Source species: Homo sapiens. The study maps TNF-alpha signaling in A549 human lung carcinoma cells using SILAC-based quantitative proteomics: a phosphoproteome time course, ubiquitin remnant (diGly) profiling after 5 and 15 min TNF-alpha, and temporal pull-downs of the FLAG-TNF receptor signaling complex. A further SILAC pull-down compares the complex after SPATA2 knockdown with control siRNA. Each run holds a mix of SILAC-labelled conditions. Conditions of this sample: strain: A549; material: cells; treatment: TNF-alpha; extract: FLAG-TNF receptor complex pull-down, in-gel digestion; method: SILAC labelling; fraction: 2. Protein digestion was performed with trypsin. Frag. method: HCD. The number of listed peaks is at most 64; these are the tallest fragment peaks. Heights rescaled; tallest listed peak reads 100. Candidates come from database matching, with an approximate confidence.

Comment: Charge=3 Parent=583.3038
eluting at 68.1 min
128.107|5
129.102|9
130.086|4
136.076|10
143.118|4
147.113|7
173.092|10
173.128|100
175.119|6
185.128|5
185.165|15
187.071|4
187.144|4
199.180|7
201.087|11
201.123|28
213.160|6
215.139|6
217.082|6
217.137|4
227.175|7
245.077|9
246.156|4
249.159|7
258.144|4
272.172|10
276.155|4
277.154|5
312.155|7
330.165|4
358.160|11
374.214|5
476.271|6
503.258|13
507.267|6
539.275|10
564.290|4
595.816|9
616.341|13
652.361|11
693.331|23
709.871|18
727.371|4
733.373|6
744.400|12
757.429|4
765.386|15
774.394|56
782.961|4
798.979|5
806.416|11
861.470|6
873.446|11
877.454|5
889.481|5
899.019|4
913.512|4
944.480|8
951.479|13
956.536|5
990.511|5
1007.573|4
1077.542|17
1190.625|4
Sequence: SLEDLLSEKQESLEK (99%)
Formula: C74H126N18O30
Calculated monoisotopic mass: 1746.8887 Da
Intensity explained: 57%
Protein match: Microtubule-associated tumor suppressor 1 (MTUS1, Q9ULD2)
Location: 1083-1097
Protein's organism: Homo sapiens
Neutral mass: 1746.890 Da
Identified fragments:
- y(1)-18, 129.102
- y(1)-17, 130.086
- y(1), 147.113
- a(2), 173.128
- LL-28 internal, 199.180
- b(2), 201.123
- SE internal, 217.082
- LL internal, 227.175
- ED internal, 245.077
- y(2)-18, 258.144
- y(2), 276.155
- b(3)-18, 312.155
- b(3), 330.165
- LED internal, 358.160
- y(4), 476.271
- y(9)(2+), 539.275
- y(10)(2+), 595.816
- y(11)(2+), 652.361
- y(12)(2+), 709.871
- y(6), 733.373
- y(13)-18(2+), 765.386
- y(13)(2+), 774.394
- y(7), 861.470
- y(8), 990.511
- y(9), 1077.542
- y(10), 1190.625